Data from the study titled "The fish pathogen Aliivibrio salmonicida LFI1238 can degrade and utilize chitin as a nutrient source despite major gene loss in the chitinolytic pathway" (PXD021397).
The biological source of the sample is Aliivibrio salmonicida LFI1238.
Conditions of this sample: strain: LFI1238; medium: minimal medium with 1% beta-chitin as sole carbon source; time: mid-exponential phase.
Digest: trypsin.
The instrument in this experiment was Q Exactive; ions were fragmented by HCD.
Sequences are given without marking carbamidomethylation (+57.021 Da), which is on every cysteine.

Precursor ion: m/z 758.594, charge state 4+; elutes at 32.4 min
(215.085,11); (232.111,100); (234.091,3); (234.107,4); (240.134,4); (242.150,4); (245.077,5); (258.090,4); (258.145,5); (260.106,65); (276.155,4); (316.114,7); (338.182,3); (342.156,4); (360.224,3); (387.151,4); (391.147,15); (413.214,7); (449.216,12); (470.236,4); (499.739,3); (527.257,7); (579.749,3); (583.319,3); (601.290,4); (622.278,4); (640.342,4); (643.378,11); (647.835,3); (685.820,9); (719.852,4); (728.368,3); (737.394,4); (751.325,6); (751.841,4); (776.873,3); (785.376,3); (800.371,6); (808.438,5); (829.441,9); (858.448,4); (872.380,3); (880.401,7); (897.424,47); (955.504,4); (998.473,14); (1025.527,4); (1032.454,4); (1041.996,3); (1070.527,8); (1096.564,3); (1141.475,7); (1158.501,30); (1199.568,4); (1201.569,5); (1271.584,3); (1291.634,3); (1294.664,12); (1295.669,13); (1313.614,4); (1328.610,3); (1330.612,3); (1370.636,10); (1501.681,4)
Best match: CVMPDTRPGIAFDENGICTPCLNHEK 90%
PTMs: only the fixed ones
Formula: C126H199N37O42S4
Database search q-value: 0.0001
Peak labels: a2 (232.111); internal-GIA (242.150); internal-DE (245.077); internal-PC (258.090); y2-H2O (258.145); b2 (260.106); y2 (276.155); b3 (391.147); y3 (413.214); y7++ (449.216); internal-PDTR (470.236); y8++ (499.739); y4 (527.257); y9++ (579.749); internal-PCLNH (622.278); y5 (640.342); y6 (800.371); b16-NH3++ (872.380); y7-NH3 (880.401); y7 (897.424); y8 (998.473); y9-NH3 (1141.475); y9 (1158.501); y10 (1271.584); y11 (1328.610)
Likely co-fragmented peptide: AMADEALQM(+15.99)PTAAEIEAHVEK (3+, m/z 757.69): y5 (583.319); y9 (1025.527); y10 (1096.564); y12 (1294.664)